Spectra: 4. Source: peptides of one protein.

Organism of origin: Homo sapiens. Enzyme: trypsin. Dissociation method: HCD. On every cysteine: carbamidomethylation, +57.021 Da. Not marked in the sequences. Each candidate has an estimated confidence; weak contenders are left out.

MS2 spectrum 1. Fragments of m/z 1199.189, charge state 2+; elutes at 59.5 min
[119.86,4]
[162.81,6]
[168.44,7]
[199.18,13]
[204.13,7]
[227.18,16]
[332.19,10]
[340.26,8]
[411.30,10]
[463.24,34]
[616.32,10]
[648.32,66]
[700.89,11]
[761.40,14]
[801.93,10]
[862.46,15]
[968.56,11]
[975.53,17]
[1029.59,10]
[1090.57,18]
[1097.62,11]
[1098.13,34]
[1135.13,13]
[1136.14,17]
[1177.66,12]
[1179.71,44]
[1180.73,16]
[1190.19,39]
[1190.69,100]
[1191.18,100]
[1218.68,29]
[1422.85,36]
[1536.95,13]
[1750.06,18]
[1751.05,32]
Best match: LLLLAGVDRLDKDLTIGQMQGK
Confidence in the match: 0.99
Could also be: none found
Fragment matches:
[119.86,4] unknown
[162.81,6] unknown
[168.44,7] unknown
[199.18,13] a2
[204.13,7] y2
[227.18,16] b2
[332.19,10] y3
[340.26,8] b3
[411.30,10] internal-LLLA
[463.24,34] y4
[616.32,10] unknown
[648.32,66] y6
[700.89,11] unknown
[761.40,14] y7
[801.93,10] y14 2+
[862.46,15] y8
[968.56,11] unknown
[975.53,17] y9
[1029.59,10] unknown
[1090.57,18] y10
[1097.62,11] b20 2+
[1098.13,34] unknown
[1135.13,13] unknown
[1136.14,17] unknown
[1177.66,12] unknown
[1179.71,44] b11
[1180.73,16] unknown
[1190.19,39] prec-H2O 2+
[1190.69,100] prec-NH3 2+
[1191.18,100] unknown
[1218.68,29] y11
[1422.85,36] b13
[1536.95,13] unknown
[1750.06,18] b16
[1751.05,32] b16 iso1

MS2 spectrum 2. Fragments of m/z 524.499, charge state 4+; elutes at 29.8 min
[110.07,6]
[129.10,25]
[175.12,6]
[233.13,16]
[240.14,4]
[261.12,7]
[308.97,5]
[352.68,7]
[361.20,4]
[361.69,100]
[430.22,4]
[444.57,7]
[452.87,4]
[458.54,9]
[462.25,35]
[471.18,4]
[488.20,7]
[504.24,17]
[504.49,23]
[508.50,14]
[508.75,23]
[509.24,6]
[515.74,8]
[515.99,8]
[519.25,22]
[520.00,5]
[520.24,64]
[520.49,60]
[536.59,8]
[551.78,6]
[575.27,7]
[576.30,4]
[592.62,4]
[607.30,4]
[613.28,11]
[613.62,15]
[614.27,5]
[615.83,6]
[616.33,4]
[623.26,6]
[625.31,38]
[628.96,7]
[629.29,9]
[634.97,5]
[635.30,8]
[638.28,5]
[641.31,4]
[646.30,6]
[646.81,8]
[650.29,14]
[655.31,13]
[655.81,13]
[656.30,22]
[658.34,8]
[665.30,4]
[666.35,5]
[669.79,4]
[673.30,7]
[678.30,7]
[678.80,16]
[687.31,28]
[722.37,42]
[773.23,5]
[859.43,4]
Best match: KEDDM[+15.9949]ETKKDHPYTWR
Confidence in the match: 0.99
Could also be: none found
Fragment matches:
[110.07,6] imm(H)
[129.10,25] unknown
[175.12,6] y1
[233.13,16] internal-PY-CO
[240.14,4] b2-H2O
[261.12,7] internal-PY
[308.97,5] unknown
[352.68,7] y5-H2O 2+
[361.20,4] y2
[361.69,100] y5 2+
[430.22,4] y6 2+
[444.57,7] y10 3+
[452.87,4] unknown
[458.54,9] b11 3+
[462.25,35] y3
[471.18,4] b4-NH3
[488.20,7] b4
[504.24,17] unknown
[504.49,23] unknown
[508.50,14] prec-CH4SO 4+
[508.75,23] prec-CH4SO 4+ iso1
[509.24,6] unknown
[515.74,8] unknown
[515.99,8] unknown
[519.25,22] unknown
[520.00,5] prec-H2O 4+
[520.24,64] prec-NH3 4+
[520.49,60] prec-NH3 4+ iso1
[536.59,8] y12 3+
[551.78,6] y8 2+
[575.27,7] unknown
[576.30,4] unknown
[592.62,4] unknown
[607.30,4] unknown
[613.28,11] y14 3+
[613.62,15] y14 3+ iso1
[614.27,5] unknown
[615.83,6] y9 2+
[616.33,4] unknown
[623.26,6] unknown
[625.31,38] y4
[628.96,7] unknown
[629.29,9] unknown
[634.97,5] unknown
[635.30,8] unknown
[638.28,5] unknown
[641.31,4] unknown
[646.30,6] unknown
[646.81,8] unknown
[650.29,14] unknown
[655.31,13] unknown
[655.81,13] unknown
[656.30,22] y15 3+
[658.34,8] unknown
[665.30,4] unknown
[666.35,5] y10 2+
[669.79,4] unknown
[673.30,7] unknown
[678.30,7] b11-H2O 2+
[678.80,16] b11-NH3 2+
[687.31,28] b11 2+
[722.37,42] y5
[773.23,5] unknown
[859.43,4] y6

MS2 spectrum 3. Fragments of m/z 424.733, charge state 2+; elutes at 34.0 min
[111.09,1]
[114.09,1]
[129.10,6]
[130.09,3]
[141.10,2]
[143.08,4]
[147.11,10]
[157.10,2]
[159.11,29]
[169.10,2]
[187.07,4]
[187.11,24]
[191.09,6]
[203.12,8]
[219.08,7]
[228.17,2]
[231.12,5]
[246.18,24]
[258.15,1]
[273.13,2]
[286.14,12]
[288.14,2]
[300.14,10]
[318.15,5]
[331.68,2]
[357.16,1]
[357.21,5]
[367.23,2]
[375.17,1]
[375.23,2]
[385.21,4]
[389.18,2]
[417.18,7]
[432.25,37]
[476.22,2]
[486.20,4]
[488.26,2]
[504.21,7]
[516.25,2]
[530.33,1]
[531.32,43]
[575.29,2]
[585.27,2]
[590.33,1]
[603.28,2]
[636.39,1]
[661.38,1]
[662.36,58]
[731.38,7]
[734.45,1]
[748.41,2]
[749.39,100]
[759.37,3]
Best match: VSMVGQ[+0.9840]VK
Confidence in the match: 0.99
Could also be: none found
Fragment matches:
[111.09,1] unknown
[114.09,1] unknown
[129.10,6] y1-H2O
[130.09,3] y1-NH3
[141.10,2] unknown
[143.08,4] unknown
[147.11,10] y1
[157.10,2] internal-VG
[159.11,29] a2
[169.10,2] b2-H2O
[187.07,4] internal-GQ[+0.9840]
[187.11,24] b2
[191.09,6] internal-SM-CO
[203.12,8] internal-MV-CO
[219.08,7] internal-SM
[228.17,2] y2-H2O
[231.12,5] internal-MV
[246.18,24] y2
[258.15,1] unknown
[273.13,2] unknown
[286.14,12] internal-VGQ[+0.9840]
[288.14,2] internal-MVG
[300.14,10] b3-H2O
[318.15,5] b3
[331.68,2] y6 2+
[357.16,1] unknown
[357.21,5] y3-H2O
[367.23,2] unknown
[375.17,1] internal-SMVG
[375.23,2] y3
[385.21,4] internal-VGQ[+0.9840]V
[389.18,2] unknown
[417.18,7] internal-MVGQ[+0.9840]
[432.25,37] y4
[476.22,2] unknown
[486.20,4] unknown
[488.26,2] unknown
[504.21,7] unknown
[516.25,2] unknown
[530.33,1] unknown
[531.32,43] y5
[575.29,2] a6
[585.27,2] b6-H2O
[590.33,1] unknown
[603.28,2] b6
[636.39,1] unknown
[661.38,1] unknown
[662.36,58] y6
[731.38,7] y7-H2O
[734.45,1] unknown
[748.41,2] unknown
[749.39,100] y7
[759.37,3] unknown

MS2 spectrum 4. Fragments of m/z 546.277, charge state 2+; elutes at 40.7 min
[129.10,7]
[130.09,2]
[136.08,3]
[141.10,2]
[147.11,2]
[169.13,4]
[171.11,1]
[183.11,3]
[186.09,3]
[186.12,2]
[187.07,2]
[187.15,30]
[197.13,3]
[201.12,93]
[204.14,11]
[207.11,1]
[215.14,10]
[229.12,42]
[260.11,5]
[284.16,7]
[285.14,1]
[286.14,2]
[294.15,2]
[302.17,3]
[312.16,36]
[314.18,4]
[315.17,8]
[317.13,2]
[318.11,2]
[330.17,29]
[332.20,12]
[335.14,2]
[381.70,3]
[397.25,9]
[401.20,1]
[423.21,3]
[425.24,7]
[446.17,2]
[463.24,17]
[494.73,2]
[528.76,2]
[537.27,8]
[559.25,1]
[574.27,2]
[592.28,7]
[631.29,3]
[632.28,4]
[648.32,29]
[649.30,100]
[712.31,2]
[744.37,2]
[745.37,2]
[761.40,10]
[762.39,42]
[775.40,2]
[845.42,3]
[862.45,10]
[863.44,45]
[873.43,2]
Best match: DLTIGQ[+0.9840]MQGK
Confidence in the match: 0.99
Could also be: none found
Fragment matches:
[129.10,7] y1-H2O
[130.09,2] y1-NH3
[136.08,3] unknown
[141.10,2] unknown
[147.11,2] y1
[169.13,4] unknown
[171.11,1] internal-IG
[183.11,3] unknown
[186.09,3] internal-QG
[186.12,2] y2-H2O
[187.07,2] internal-GQ[+0.9840]
[187.15,30] internal-LT-CO
[197.13,3] internal-LT-H2O
[201.12,93] a2
[204.14,11] y2
[207.11,1] unknown
[215.14,10] internal-LT
[229.12,42] b2
[260.11,5] internal-MQ
[284.16,7] unknown
[285.14,1] unknown
[286.14,2] unknown
[294.15,2] unknown
[302.17,3] a3
[312.16,36] b3-H2O
[314.18,4] y3-H2O
[315.17,8] y3-NH3
[317.13,2] internal-MQG
[318.11,2] internal-GQ[+0.9840]M
[330.17,29] b3
[332.20,12] y3
[335.14,2] unknown
[381.70,3] y7 2+
[397.25,9] unknown
[401.20,1] unknown
[423.21,3] y8-H2O 2+
[425.24,7] b4-H2O
[446.17,2] internal-GQ[+0.9840]MQ
[463.24,17] y4
[494.73,2] unknown
[528.76,2] unknown
[537.27,8] prec-H2O 2+
[559.25,1] unknown
[574.27,2] unknown
[592.28,7] y5
[631.29,3] unknown
[632.28,4] y6-NH3
[648.32,29] unknown
[649.30,100] y6
[712.31,2] unknown
[744.37,2] unknown
[745.37,2] unknown
[761.40,10] unknown
[762.39,42] y7
[775.40,2] unknown
[845.42,3] y8-H2O
[862.45,10] unknown
[863.44,45] y8
[873.43,2] unknown

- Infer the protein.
  Protein phosphatase methylesterase 1 (PPME1, Q9Y570).

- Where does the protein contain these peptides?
  VSMVGQVK (229-236), KEDDMETKKDHPYTWR (273-288), LLLLAGVDRLDKDLTIGQMQGK (317-338), DLTIGQMQGK (329-338).

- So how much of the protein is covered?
  Coverage = 46/386 residues = 12%.